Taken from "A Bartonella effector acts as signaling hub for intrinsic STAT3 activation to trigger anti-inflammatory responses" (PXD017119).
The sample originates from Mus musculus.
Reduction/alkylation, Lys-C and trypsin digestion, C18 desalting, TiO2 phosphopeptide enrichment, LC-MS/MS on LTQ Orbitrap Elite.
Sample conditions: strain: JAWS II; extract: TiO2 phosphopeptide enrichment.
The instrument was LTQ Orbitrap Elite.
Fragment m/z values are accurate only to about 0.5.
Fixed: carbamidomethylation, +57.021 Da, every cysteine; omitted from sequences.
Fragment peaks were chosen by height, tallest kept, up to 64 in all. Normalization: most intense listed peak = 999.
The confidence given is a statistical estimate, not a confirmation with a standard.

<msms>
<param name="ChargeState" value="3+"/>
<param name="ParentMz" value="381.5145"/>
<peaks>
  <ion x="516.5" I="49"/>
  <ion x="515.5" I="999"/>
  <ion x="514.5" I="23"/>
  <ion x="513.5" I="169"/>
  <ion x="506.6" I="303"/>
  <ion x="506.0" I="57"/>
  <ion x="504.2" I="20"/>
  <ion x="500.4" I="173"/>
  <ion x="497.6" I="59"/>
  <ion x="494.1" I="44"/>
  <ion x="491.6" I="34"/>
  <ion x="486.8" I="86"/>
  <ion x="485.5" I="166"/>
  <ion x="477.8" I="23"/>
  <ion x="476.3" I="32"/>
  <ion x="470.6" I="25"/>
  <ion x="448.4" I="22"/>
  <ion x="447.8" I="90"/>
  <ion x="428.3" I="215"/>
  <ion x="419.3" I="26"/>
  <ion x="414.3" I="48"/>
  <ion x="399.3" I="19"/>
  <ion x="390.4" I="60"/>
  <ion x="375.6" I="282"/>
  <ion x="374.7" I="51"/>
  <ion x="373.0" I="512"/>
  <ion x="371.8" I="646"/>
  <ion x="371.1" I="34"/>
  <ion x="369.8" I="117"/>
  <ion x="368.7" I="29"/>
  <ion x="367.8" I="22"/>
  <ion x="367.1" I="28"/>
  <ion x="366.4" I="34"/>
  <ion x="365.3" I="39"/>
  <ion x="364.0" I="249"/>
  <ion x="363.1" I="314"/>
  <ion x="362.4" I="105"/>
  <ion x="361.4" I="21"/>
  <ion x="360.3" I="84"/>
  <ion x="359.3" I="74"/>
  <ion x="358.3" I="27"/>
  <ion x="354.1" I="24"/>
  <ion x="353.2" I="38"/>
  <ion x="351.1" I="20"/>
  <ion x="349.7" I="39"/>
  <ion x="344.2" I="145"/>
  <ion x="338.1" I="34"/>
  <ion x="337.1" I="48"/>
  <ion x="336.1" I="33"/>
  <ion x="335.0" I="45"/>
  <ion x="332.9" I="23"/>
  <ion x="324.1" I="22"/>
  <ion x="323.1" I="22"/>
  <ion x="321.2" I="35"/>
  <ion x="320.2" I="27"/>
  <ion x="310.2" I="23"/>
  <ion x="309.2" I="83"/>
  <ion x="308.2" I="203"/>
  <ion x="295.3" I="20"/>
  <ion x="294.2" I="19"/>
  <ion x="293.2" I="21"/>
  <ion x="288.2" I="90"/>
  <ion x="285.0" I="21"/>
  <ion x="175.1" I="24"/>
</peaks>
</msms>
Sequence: DGILQT(+79.97)M(+15.99)LR
Assignment confidence: low
Peak labels:
175.1,y1
288.2,y2
375.6,parent-H2O 3+
399.3,b4
428.3,b7 2+